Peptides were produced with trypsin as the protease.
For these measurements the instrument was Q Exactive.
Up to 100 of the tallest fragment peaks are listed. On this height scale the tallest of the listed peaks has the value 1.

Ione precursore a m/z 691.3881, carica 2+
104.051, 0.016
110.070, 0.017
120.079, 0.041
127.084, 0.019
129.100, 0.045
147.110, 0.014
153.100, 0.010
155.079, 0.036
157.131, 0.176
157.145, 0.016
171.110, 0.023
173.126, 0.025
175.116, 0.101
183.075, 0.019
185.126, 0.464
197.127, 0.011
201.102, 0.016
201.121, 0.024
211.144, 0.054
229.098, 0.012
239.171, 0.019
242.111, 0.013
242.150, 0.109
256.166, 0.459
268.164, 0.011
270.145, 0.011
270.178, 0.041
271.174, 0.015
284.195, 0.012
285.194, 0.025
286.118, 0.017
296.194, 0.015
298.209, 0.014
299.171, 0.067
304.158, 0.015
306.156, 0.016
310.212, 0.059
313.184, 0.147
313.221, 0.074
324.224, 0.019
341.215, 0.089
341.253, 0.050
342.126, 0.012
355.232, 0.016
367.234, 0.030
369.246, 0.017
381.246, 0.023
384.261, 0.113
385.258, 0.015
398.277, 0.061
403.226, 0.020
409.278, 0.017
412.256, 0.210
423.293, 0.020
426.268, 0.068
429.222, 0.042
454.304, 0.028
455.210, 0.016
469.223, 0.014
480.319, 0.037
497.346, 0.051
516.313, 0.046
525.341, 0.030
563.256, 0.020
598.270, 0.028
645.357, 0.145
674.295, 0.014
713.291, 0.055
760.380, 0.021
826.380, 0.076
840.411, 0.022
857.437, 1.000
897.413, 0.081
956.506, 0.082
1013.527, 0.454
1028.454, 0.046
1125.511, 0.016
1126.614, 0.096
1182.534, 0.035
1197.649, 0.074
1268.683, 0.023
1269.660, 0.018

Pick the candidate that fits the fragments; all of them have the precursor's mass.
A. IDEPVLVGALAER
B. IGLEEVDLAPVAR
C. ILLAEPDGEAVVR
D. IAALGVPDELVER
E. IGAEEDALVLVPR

Option D: IAALGVPDELVER. Matching b and y ions: 4 for A, 4 for B, 2 for C, 18 for D and 5 for E.

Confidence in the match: 99%
Fragment annotation:
857.437	y7
185.126	b2
256.166	b3
1013.527	y9
157.131	a2
645.357	y5
242.150	internal ALG
175.116	y1
1126.614	y10
956.506	y8
1197.649	y11
426.268	b5
398.277	a5
497.346	a6
341.253	a4
516.313	y4
429.222	y7(2+)
525.341	b6
367.234	internal LGVP
1268.683	y12
840.411	y7-NH3
760.380	y6
403.226	y3
369.246	b4
455.210	internal PDEL
304.158	y2
197.127	internal VP